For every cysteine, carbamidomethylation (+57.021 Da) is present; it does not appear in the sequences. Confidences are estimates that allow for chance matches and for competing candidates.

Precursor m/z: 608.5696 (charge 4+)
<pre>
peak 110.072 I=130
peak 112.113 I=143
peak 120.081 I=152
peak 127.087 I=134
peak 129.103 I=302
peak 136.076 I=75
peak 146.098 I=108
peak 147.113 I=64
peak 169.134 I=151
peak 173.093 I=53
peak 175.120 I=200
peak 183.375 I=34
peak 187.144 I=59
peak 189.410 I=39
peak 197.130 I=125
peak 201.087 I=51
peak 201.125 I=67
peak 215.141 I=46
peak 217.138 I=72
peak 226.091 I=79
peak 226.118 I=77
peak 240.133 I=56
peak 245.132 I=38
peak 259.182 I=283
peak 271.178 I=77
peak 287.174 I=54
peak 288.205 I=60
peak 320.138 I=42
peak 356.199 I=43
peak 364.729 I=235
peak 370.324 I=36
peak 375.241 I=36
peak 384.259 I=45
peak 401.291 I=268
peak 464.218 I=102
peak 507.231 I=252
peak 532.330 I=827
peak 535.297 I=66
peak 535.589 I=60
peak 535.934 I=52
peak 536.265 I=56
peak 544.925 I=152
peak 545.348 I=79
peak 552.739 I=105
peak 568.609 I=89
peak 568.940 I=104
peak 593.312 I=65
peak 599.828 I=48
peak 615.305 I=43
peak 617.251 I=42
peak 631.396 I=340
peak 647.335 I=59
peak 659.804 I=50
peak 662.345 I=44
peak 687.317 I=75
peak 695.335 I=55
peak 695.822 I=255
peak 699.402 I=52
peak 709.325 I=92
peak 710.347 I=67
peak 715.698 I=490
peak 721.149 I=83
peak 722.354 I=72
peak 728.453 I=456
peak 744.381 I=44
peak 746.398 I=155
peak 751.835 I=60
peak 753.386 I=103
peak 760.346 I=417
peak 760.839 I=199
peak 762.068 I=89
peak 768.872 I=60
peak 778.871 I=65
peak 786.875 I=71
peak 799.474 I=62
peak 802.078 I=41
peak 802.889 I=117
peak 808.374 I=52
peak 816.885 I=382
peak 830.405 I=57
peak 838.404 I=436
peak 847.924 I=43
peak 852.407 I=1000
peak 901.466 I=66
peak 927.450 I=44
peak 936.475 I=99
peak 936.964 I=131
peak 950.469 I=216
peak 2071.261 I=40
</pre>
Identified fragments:
175.120 → y1+ +R
288.205 → y2+ +L
401.291 → y3+ +L
532.330 → y4+ +M
631.396 → y5+ +V
728.453 → y6+ +P
364.729 → y6++
662.345 → y16+++
715.698 → y17+++ +C
753.386 → y18+++ +L
287.174 → b2+ +(+26.02)-FL
695.822 → b10++
464.218 → b10+++
760.346 → b11++ +E
507.231 → b11+++
816.885 → b12++ +L
544.925 → b12+++
852.407 → b13++ +A
568.609 → b13+++
950.469 → b15++ +PV
271.178 → y2-NH3+
384.259 → y3-NH3+
687.317 → b10-NH3++
751.835 → b11-NH3++
808.374 → b12-NH3++
146.098 → a1+
259.182 → a2+
169.134 → PV-CO internal
197.130 → PV internal
217.138 → ML-CO internal
245.132 → ML internal
110.072 → imm H
120.081 → imm F
136.076 → imm Y
568.940 → b13+++ M+1
Likeliest peptide: (+26.02)-FLCEYSRRHDELAPVMLLR (0.75)
Measured neutral mass: 2430.249 Da

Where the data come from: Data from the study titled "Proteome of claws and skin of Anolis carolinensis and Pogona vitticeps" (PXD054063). Organisms in this study: Anolis carolinensis and Pogona vitticeps. Conditions of this sample: material: back skin. For digestion, trypsin was used. The mass spectrometer used was Orbitrap Exploris 480, with HCD as the fragmentation method.